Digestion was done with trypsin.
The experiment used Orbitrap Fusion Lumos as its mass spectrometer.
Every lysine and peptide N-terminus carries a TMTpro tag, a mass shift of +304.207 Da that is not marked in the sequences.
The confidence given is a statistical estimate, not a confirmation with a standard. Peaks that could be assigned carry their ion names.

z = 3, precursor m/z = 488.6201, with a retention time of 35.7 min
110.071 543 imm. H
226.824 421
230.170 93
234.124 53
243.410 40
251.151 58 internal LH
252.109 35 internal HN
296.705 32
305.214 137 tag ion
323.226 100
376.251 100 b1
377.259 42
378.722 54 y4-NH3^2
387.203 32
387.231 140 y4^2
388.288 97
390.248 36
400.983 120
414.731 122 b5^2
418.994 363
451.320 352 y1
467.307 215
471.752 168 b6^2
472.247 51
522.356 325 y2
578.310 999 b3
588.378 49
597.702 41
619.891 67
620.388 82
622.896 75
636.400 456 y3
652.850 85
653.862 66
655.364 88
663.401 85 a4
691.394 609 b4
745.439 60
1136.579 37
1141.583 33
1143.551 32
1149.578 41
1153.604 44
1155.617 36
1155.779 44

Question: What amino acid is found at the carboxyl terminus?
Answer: That is lysine (K).

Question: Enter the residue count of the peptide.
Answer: Its length is 8 residues.

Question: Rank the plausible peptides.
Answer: ASDLHNAK
P(correct): 0.99

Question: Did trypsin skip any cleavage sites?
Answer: No site was missed.